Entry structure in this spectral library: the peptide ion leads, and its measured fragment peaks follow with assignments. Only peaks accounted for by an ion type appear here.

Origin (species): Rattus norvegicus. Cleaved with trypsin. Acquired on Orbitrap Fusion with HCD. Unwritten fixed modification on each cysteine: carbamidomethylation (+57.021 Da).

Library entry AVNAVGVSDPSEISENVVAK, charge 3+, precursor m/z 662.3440
x 129.103; relInt 24; assignment y1-H2O
x 130.087; relInt 7; assignment y1-NH3
x 143.118; relInt 34; assignment a2
x 147.113; relInt 14; assignment y1
x 157.097; relInt 17; assignment int VG
x 158.092; relInt 10; assignment int NA-CO
x 167.083; relInt 12; assignment int PS-H2O
x 171.113; relInt 24; assignment b2
x 185.092; relInt 11; assignment int PS
x 186.087; relInt 14; assignment int NA
x 201.124; relInt 5; assignment y2-NH3
x 218.151; relInt 20; assignment y2
x 228.136; relInt 8; assignment int AVG
x 285.157; relInt 42; assignment b3
x 296.124; relInt 12; assignment int PSE-H2O
x 314.133; relInt 11; assignment int PSE
x 317.219; relInt 16; assignment y3
x 328.200; relInt 6; assignment a4
x 356.193; relInt 57; assignment b4
x 359.156; relInt 6; assignment int GVSD
x 430.190; relInt 7; assignment int SENV
x 455.261; relInt 24; assignment b5
x 495.254; relInt 7; assignment b6-NH3
x 512.281; relInt 16; assignment b6
x 530.328; relInt 11; assignment y5
x 577.805; relInt 8; assignment y11-H2O++
x 586.809; relInt 51; assignment y11++
x 611.356; relInt 17; assignment b7
x 644.313; relInt 8; assignment y12++
x 659.371; relInt 14; assignment y6
x 746.403; relInt 100; assignment y7
x 813.414; relInt 7; assignment b9
x 859.484; relInt 51; assignment y8
x 988.538; relInt 23; assignment y9
x 1075.559; relInt 18; assignment y10
x 1172.616; relInt 29; assignment y11
x 1287.642; relInt 7; assignment y12
How sure: near certain, 99%

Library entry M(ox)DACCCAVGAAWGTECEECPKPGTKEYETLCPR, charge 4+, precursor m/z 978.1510
x 159.092; relInt 75; assignment imm(W)
x 263.069; relInt 33; assignment b2
x 334.107; relInt 20; assignment b3
x 646.327; relInt 17; assignment y5
x 654.164; relInt 10; assignment b5
x 725.857; relInt 21; assignment y12++
x 838.416; relInt 21; assignment y14++
x 847.704; relInt 21; assignment y21+++
x 885.247; relInt 27; assignment b7
x 909.734; relInt 38; assignment y22+++
x 933.414; relInt 22; assignment y23+++
x 973.899; relInt 16; assignment precursor-NH3++++
x 976.105; relInt 41; assignment y25+++
x 982.967; relInt 13; assignment y16++
x 984.301; relInt 27; assignment b8
x 1041.327; relInt 17; assignment b9
x 1067.487; relInt 10; assignment y8
x 1127.500; relInt 37; assignment y18++
x 1183.401; relInt 38; assignment b11
x 1192.024; relInt 17; assignment y19++
x 1242.547; relInt 30; assignment y20++
x 1262.554; relInt 23; assignment y21-NH3++
x 1271.055; relInt 100; assignment y21++
x 1364.096; relInt 49; assignment y22++
x 1399.634; relInt 20; assignment y23++
x 1450.675; relInt 15; assignment y12
x 1463.639; relInt 40; assignment y25++
How sure: near certain, 99%

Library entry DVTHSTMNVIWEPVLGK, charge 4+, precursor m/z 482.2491
x 110.071; relInt 6; assignment imm(H)
x 129.102; relInt 8; assignment y1-H2O
x 130.086; relInt 6; assignment y1-NH3
x 147.113; relInt 8; assignment y1
x 159.091; relInt 90; assignment imm(W)
x 169.134; relInt 19; assignment int PV-CO
x 186.124; relInt 13; assignment y2-H2O
x 187.106; relInt 38; assignment a2
x 197.128; relInt 26; assignment int PV
x 204.133; relInt 26; assignment y2
x 214.118; relInt 5; assignment int NV
x 215.103; relInt 11; assignment b2
x 246.090; relInt 5; assignment int MN
x 257.172; relInt 23; assignment y5++
x 300.170; relInt 4; assignment int IW
x 310.213; relInt 12; assignment int PVL
x 316.130; relInt 13; assignment int WE
x 317.218; relInt 50; assignment y3
x 367.235; relInt 5; assignment int PVLG
x 406.221; relInt 5; assignment y7-NH3++
x 414.735; relInt 7; assignment y7++
x 416.286; relInt 7; assignment y4
x 443.690; relInt 13; assignment b8++
x 453.209; relInt 7; assignment b4
x 493.226; relInt 7; assignment b9++
x 513.339; relInt 100; assignment y5
x 540.244; relInt 8; assignment b5
x 623.274; relInt 16; assignment b6-H2O
x 624.371; relInt 17; assignment y6-H2O
x 625.355; relInt 4; assignment y6-NH3
x 641.288; relInt 16; assignment b6
x 642.383; relInt 15; assignment y6
x 754.319; relInt 9; assignment b7-H2O
x 772.330; relInt 28; assignment b7
x 828.460; relInt 45; assignment y7
x 858.378; relInt 8; assignment a8
x 886.373; relInt 85; assignment b8
x 985.442; relInt 40; assignment b9
x 1098.532; relInt 7; assignment b10
How sure: near certain, 99%

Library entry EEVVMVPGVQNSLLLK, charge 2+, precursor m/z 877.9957
x 147.113; relInt 1; assignment y1
x 199.144; relInt 2; assignment int VV
x 229.118; relInt 2; assignment int EV
x 241.082; relInt 2; assignment b2-H2O
x 259.092; relInt 13; assignment b2
x 328.186; relInt 2; assignment int EVV
x 330.185; relInt 4; assignment int VVM
x 340.150; relInt 6; assignment b3-H2O
x 358.160; relInt 19; assignment b3
x 382.207; relInt 1; assignment int PGVQ
x 439.218; relInt 10; assignment b4-H2O
x 457.229; relInt 15; assignment b4
x 459.227; relInt 3; assignment int EVVM
x 534.824; relInt 7; assignment y10++
x 560.274; relInt 5; assignment a5
x 570.259; relInt 5; assignment b5-H2O
x 573.395; relInt 1; assignment y5
x 588.269; relInt 19; assignment b5
x 815.498; relInt 3; assignment y7
x 971.589; relInt 3; assignment y9
x 1050.635; relInt 2; assignment y10-H2O
x 1051.621; relInt 3; assignment y10-NH3
x 1068.641; relInt 100; assignment y10
x 1167.708; relInt 13; assignment y11
x 1298.749; relInt 12; assignment y12
x 1397.821; relInt 5; assignment y13
How sure: very likely, 90%

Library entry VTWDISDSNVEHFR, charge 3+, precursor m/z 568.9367
x 110.071; relInt 4; assignment imm(H)
x 159.091; relInt 89; assignment imm(W)
x 173.128; relInt 89; assignment a2
x 175.118; relInt 13; assignment y1
x 183.113; relInt 8; assignment b2-H2O
x 201.123; relInt 94; assignment b2
x 203.066; relInt 6; assignment int SD
x 229.118; relInt 14; assignment int DI
x 260.139; relInt 27; assignment int TW-CO
x 270.124; relInt 5; assignment int TW-H2O
x 288.133; relInt 18; assignment int TW
x 302.113; relInt 46; assignment int WD
x 322.188; relInt 19; assignment y2
x 344.184; relInt 5; assignment y5++
x 403.160; relInt 23; assignment int TWD
x 444.718; relInt 19; assignment y7++
x 459.248; relInt 26; assignment y3
x 502.233; relInt 16; assignment b4
x 536.741; relInt 5; assignment y9-H2O++
x 537.238; relInt 7; assignment y9-NH3++
x 545.749; relInt 53; assignment y9++
x 588.288; relInt 51; assignment y4
x 593.289; relInt 4; assignment y10-H2O++
x 602.291; relInt 40; assignment y10++
x 650.798; relInt 8; assignment y11-H2O++
x 651.295; relInt 8; assignment y11-NH3++
x 659.803; relInt 51; assignment y11++
x 687.357; relInt 17; assignment y5
x 744.329; relInt 30; assignment y12-NH3++
x 752.843; relInt 41; assignment y12++
x 801.404; relInt 18; assignment y6
x 803.365; relInt 12; assignment y13++
x 888.430; relInt 37; assignment y7
x 1003.459; relInt 34; assignment y8
x 1072.474; relInt 5; assignment y9-H2O
x 1073.473; relInt 7; assignment y9-NH3
x 1090.490; relInt 100; assignment y9
x 1203.576; relInt 21; assignment y10
x 1318.595; relInt 28; assignment y11
How sure: near certain, 99%

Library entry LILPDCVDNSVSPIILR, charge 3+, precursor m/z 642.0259
x 157.097; relInt 4; assignment int SP-CO
x 159.113; relInt 3; assignment int SV-CO
x 175.120; relInt 6; assignment y1
x 183.149; relInt 5; assignment int LP-CO
x 185.092; relInt 3; assignment int SP
x 187.107; relInt 3; assignment int SV
x 199.181; relInt 38; assignment a2
x 211.145; relInt 3; assignment int LP
x 213.087; relInt 3; assignment int PD
x 227.176; relInt 52; assignment b2
x 230.079; relInt 2; assignment int DN
x 288.202; relInt 5; assignment y2
x 306.216; relInt 27; assignment y5++
x 340.259; relInt 9; assignment b3
x 349.732; relInt 13; assignment y6++
x 373.117; relInt 8; assignment int PDC
x 401.288; relInt 12; assignment y3
x 472.189; relInt 8; assignment int PDCV
x 514.371; relInt 12; assignment y4
x 587.213; relInt 13; assignment int PDCVD
x 611.424; relInt 60; assignment y5
x 698.456; relInt 100; assignment y6
x 712.371; relInt 4; assignment b6
x 783.894; relInt 5; assignment y14-H2O++
x 784.400; relInt 7; assignment y14-NH3++
x 792.911; relInt 6; assignment y14++
x 797.524; relInt 21; assignment y7
x 811.440; relInt 4; assignment b7
x 840.939; relInt 4; assignment y15-NH3++
x 849.446; relInt 4; assignment y15++
x 884.555; relInt 7; assignment y8
x 926.461; relInt 3; assignment b8
x 998.608; relInt 7; assignment y9
x 1040.516; relInt 4; assignment b9
x 1109.530; relInt 9; assignment b10-H2O
x 1113.626; relInt 9; assignment y10
x 1127.539; relInt 8; assignment b10
How sure: near certain, 99%